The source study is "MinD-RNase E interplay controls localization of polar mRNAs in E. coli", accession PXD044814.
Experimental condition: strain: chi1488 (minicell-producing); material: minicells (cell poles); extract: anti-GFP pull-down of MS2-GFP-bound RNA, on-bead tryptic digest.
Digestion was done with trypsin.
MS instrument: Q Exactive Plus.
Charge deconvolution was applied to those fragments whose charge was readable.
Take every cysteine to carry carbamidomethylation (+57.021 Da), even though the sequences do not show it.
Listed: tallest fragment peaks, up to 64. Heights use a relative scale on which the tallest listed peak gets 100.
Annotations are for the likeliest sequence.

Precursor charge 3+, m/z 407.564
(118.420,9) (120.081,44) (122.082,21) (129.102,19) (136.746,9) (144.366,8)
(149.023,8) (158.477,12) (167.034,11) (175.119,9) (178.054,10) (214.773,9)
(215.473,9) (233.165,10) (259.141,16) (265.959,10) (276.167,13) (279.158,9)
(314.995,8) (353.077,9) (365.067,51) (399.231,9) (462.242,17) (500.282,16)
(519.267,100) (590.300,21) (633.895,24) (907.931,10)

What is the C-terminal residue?
The residue is arginine (R).

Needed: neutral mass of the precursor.
The m/z less the proton mass (1.00728), all multiplied by 3, is 1219.670 Da.

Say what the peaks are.
175.119  y_1
276.167  y_2
462.242  y_3
519.267  y_4
590.300  y_5
259.141  y_2-NH3
500.282  b_4-H2O
120.081  immonium F

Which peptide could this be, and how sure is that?
- EKLFIAGWTR - 0.99

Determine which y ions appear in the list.
y1, y2, y3, y4 and y5.

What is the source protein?
Dipeptidyl carboxypeptidase (dcp, P24171), residues 240 to 249.

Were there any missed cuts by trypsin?
missed=1; after K2.

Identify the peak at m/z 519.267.
The peak at m/z 519.267 belongs to y_4, i.e. the last 4 residues (GWTR), charge 1+.